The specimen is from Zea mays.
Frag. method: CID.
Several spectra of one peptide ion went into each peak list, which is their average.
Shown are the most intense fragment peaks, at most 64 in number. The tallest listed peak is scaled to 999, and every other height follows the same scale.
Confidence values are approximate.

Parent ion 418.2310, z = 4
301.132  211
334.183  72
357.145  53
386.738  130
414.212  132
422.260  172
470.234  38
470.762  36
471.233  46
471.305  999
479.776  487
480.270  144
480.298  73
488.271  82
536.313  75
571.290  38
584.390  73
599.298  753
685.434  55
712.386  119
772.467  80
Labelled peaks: y4+ (471.305) | y5+ (584.390) | y6+ (685.434) | y7+ (772.467) | y7++ (386.738) | y8++ (422.260) | y9++ (479.776) | y10++ (536.313) | b2+ (301.132) | b3+ (414.212) | b4+ (471.233) | b5+ (599.298) | b6+ (712.386) | y9-H2O++ (470.762) | y9++ 13C (480.270)
Candidate: YHIGQIDASTIPAKR
Conf.: firm
Lower-ranked matches: none found
Theoretical neutral mass: 1668.8948 Da | Explained intensity: 91% | Residues whose order the peaks leave open: Y1-H2, P12-R15